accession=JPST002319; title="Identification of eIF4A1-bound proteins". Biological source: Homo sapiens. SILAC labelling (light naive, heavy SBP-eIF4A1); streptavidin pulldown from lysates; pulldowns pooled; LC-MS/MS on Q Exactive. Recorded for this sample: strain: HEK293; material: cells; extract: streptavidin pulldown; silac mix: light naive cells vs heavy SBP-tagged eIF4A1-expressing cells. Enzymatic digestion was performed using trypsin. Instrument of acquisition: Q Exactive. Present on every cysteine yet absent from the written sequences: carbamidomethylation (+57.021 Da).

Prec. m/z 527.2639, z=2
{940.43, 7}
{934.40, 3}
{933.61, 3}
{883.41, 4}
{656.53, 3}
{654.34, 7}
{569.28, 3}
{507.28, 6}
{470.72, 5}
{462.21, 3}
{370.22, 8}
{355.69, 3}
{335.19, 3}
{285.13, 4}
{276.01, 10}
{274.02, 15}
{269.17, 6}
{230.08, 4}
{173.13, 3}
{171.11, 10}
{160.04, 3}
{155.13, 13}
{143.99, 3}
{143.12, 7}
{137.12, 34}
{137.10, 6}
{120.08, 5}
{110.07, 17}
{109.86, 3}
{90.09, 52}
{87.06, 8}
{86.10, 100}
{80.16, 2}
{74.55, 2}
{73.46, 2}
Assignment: LGNDFHTNK[Label:13C(6)15N(2)]
P(correct): 99%
Elemental formula: C39[13C]6H68N12[15N]2O15
Calculated mass: 1052.5131 Da
Mass error: +0.2 ppm
Explained intensity: 67%
Backbone bonds with an ion: 7 of 8
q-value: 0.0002
From protein: Small ribosomal subunit protein eS17 (RPS17, P08708)
Protein positions: 24-32
Taxon: Homo sapiens
Neutral mass: 1052.513 Da
Ions assigned: 86.10 immonium L/I, 87.06 immonium N, 110.07 immonium H, 120.08 immonium F, 137.12 y1-H2O+, 143.12 a2+, 155.13 y1+, 171.11 b2+, 230.08 internal ND, 269.17 y2+, 285.13 internal FH, 370.22 y3+, 462.21 y8-NH3++, 470.72 y8++, 507.28 y4+, 654.34 y5+, 883.41 y7+, 940.43 y8+